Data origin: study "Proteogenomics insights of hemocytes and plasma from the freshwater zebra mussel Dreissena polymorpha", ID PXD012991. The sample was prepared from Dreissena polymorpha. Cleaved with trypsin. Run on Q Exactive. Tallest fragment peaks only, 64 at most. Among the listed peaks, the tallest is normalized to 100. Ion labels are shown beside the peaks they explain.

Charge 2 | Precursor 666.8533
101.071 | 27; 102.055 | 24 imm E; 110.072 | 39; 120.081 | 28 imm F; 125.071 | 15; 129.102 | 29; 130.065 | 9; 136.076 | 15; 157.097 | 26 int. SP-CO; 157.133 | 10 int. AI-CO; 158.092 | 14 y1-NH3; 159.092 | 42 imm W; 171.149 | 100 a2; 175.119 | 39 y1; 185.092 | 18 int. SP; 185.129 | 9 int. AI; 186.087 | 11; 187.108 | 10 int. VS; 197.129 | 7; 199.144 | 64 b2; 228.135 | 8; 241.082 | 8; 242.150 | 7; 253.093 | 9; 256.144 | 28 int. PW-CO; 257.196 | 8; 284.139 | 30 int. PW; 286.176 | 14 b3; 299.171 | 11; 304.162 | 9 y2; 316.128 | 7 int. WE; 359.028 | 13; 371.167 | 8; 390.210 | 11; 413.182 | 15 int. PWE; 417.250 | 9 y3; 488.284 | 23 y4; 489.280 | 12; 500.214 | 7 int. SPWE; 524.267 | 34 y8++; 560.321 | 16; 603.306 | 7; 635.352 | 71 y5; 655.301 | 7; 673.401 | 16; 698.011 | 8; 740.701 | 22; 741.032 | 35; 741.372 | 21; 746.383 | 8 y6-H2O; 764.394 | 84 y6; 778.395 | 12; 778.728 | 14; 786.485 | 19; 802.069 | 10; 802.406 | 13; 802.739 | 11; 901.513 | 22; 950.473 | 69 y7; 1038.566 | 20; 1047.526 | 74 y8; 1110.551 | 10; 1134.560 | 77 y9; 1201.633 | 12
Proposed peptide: VVSPWEFAIER, probability 99%
Elemental formula: C63H93N15O17 | Monoisotopic mass: 1331.6874 Da | Mass error: +3.5 ppm | Intensity explained: 64% | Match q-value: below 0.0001 | Protein match: Beta-lactamase-related domain-containing protein (DPMN_097360, A0A9D4LB03) | Observed mass: 1331.692 Da